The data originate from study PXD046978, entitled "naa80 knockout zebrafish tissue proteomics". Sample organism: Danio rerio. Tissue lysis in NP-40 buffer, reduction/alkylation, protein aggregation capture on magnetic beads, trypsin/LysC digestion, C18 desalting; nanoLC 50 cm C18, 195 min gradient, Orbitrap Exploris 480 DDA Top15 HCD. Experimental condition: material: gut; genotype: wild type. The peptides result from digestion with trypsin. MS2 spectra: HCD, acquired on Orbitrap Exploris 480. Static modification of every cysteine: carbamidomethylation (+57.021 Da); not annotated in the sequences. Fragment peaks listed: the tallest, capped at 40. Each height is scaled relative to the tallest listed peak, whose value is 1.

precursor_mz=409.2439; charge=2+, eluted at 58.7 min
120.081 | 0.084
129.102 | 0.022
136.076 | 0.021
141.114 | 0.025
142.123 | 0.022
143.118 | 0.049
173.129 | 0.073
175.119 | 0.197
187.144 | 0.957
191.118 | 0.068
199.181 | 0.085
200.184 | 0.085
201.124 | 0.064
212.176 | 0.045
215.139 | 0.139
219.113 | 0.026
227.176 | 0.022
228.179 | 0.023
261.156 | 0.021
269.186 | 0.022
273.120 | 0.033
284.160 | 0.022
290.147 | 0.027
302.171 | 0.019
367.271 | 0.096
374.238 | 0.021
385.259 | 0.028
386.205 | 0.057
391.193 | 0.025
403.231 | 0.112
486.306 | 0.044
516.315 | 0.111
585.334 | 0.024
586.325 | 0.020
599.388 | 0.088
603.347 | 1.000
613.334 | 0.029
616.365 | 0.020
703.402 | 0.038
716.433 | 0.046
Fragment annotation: {"y1": 175.119, "y2": 290.147, "y3": 403.231, "y4": 516.315, "y5": 603.347, "y6": 716.433, "b2": 215.139, "b3": 302.171, "y2-NH3": 273.120, "y3-NH3": 386.205, "y5-H2O": 585.334, "y5-NH3": 586.325, "b3-H2O": 284.160, "a2": 187.144, "internal LS-CO": 173.129, "internal IL-CO": 199.181, "internal LS": 201.124, "internal IL": 227.176}
Proposed sequence: TLSILDR, very high
Chemical formula: C35H64N10O12 | Calculated monoisotopic mass: 816.4705 Da | Precursor mass error: +3.3 ppm | Intensity explained: 77% | Cleavages seen: 6 of 6 | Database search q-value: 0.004 | Species: Danio rerio | Observed mass: 816.473 Da | Peptide ends: one end was not made by the enzyme | Order not shown by the fragments: none